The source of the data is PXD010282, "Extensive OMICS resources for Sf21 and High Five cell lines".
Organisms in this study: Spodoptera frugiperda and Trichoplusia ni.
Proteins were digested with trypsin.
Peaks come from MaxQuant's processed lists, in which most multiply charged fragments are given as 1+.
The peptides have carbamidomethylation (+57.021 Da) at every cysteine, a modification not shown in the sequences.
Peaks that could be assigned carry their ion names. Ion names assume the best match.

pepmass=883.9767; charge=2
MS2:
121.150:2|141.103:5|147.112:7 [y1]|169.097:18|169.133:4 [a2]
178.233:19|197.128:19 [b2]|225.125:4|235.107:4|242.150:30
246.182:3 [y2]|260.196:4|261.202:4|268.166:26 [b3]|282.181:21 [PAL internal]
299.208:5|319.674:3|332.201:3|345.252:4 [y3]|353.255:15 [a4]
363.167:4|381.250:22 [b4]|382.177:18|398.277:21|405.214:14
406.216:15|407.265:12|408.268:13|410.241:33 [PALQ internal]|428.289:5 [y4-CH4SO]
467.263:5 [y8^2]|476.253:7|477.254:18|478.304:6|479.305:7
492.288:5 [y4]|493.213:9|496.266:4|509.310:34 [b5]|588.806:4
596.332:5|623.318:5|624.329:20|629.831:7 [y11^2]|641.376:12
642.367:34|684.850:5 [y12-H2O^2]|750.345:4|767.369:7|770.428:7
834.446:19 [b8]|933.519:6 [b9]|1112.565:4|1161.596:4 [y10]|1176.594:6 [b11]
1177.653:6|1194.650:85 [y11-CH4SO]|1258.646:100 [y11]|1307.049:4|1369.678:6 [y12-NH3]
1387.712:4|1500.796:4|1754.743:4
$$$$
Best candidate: VPALQPNNVENVM[+15.9949]VVK
ID confidence: 99%
PTMs: oxidation on M13; Theoretical neutral mass: 1765.9397 Da; Share of listed intensity explained: 54%; Bond coverage: 12 of 15; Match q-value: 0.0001; Source protein: Uncharacterized protein LOC113498285 (LOC113498285, A0A7E5W162); Species: Trichoplusia ni